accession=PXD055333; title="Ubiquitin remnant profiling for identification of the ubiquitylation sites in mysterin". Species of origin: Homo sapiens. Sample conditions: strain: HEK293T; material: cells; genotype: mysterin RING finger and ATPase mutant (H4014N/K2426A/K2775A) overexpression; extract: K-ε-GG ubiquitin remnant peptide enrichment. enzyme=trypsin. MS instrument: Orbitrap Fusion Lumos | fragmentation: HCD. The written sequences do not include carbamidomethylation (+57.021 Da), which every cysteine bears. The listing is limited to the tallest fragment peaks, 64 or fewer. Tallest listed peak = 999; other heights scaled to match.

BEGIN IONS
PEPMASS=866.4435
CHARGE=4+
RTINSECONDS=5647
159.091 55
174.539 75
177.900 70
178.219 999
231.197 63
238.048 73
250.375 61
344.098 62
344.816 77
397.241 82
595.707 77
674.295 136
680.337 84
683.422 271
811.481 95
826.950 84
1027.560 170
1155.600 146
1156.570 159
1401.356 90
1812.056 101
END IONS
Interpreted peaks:
683.422  y6+
811.481  y7+ +Q
1027.560  y9+ +SE
1155.600  y10+ +Q
674.295  b7+
680.337  int(PPALWD)
159.091  Imm-W
Match: ESDTGLAPPALWDLAADK(+114.04)QTLQSEQPLQVAR
Estimated confidence: 0.60
Neutral mass: 3461.745 Da